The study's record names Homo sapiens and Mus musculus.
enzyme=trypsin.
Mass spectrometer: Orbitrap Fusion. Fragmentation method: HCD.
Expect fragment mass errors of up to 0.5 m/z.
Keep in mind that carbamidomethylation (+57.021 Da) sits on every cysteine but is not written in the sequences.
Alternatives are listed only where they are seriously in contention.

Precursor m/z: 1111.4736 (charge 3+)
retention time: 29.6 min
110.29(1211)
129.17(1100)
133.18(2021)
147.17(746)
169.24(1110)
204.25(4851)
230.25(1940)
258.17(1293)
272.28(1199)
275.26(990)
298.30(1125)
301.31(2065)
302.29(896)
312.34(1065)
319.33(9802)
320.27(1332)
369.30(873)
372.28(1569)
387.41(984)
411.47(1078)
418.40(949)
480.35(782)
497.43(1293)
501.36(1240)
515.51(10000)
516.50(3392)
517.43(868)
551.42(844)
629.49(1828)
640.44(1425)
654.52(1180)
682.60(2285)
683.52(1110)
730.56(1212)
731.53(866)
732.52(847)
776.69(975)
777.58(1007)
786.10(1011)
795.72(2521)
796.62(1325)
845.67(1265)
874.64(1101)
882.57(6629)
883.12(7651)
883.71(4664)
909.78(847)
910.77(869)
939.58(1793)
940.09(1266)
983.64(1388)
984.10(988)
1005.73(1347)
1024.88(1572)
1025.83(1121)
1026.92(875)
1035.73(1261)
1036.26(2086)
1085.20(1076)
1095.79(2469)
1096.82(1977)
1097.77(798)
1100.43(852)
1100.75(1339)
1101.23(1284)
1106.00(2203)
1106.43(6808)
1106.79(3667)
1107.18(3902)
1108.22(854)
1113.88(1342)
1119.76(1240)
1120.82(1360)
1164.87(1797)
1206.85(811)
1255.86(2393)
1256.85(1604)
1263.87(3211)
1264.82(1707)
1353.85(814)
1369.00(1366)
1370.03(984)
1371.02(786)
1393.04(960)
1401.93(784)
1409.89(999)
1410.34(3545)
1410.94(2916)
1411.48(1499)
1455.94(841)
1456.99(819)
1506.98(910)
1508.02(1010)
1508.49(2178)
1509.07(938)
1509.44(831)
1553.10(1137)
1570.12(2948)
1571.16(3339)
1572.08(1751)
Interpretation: TGLLCHLNDACISNPCNEGSNCDTNPVN(deam)GK
Probability correct: 99%
Modified residues: deamidation on N28
Elemental formula: C131H210N42O52S4
Calculated mass: 3331.3962 Da
Error: +0.8 ppm
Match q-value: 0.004
Measured neutral mass: 3331.399 Da
Fragment assignments: 110.29 H immonium | 147.17 y1 | 204.25 y2 | 272.28 b3 | 301.31 y3-H2O | 319.33 y3 | 418.40 y4 | 515.51 y5 | 516.50 y5 isotope | 629.49 y6 | 682.60 b6 | 683.52 b6 isotope | 730.56 y7 | 777.58 b7-H2O | 795.72 b7 | 796.62 b7 isotope | 845.67 y8 | 882.57 y16^2+ | 909.78 b8 | 939.58 y17^2+ | 1005.73 y9 | 1024.88 b9 | 1025.83 b9 isotope | 1035.73 b18^2+ | 1095.79 b10 | 1096.82 b10 isotope | 1119.76 y10 or y20^2+ | 1164.87 b21^2+ | 1206.85 y11 | 1255.86 b11 | 1256.85 b11 isotope | 1263.87 y12 | 1264.82 y12 isotope | 1369.00 b12 | 1370.03 b12 isotope | 1409.89 b25^2+ | 1455.94 b13 | 1456.99 b13 isotope | 1506.98 y14 | 1508.02 b27^2+ | 1570.12 b14 | 1571.16 b14 isotope